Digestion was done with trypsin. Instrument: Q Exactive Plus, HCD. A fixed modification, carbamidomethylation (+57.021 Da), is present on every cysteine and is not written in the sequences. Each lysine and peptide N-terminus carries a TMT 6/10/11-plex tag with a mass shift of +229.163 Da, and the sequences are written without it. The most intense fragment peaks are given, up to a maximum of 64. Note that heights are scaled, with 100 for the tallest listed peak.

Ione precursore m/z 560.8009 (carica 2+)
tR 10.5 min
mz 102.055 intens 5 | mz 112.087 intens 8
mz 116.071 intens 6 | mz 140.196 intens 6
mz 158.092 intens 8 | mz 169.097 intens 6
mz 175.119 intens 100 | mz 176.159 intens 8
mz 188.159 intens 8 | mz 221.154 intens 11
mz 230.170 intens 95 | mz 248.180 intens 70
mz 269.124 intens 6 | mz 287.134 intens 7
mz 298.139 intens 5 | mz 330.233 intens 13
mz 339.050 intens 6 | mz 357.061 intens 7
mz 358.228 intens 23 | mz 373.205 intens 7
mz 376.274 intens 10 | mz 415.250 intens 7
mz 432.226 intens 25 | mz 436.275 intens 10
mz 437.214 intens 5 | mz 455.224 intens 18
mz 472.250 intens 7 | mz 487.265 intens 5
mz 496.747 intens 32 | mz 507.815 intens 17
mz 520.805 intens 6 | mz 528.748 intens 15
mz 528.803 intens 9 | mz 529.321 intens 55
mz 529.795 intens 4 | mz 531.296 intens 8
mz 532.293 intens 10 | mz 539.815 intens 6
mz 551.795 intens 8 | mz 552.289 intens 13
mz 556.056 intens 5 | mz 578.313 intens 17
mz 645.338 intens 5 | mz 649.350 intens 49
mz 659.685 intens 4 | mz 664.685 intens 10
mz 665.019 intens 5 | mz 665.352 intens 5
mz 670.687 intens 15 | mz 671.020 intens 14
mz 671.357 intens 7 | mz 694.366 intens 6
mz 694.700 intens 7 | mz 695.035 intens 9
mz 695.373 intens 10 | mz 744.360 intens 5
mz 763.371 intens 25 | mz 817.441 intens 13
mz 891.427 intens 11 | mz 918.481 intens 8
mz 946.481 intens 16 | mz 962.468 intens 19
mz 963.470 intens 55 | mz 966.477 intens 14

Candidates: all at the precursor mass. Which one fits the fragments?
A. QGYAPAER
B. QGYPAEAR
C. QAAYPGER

A, i.e. QGYAPAER. Ion matches (b and y): 9 for A, 6 for B and 5 for C.

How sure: near certain, 99%
Fragment ions: 175.119 [y1+], 472.250 [y4+], 763.371 [y7+], 358.228 [b1+], 415.250 [b2+], 578.313 [b3+], 649.350 [b4+], 817.441 [b6+], 946.481 [b7+], 158.092 [y1-NH3+], 287.134 [y2-NH3+], 455.224 [y4-NH3+], 330.233 [a1+], 918.481 [a7+], 551.795 [p-H2O++], 552.289 [p-NH3++], 298.139 [int. PAE], 102.055 [imm. E], 112.087 [imm. R-NH3], 230.170 [tag ion]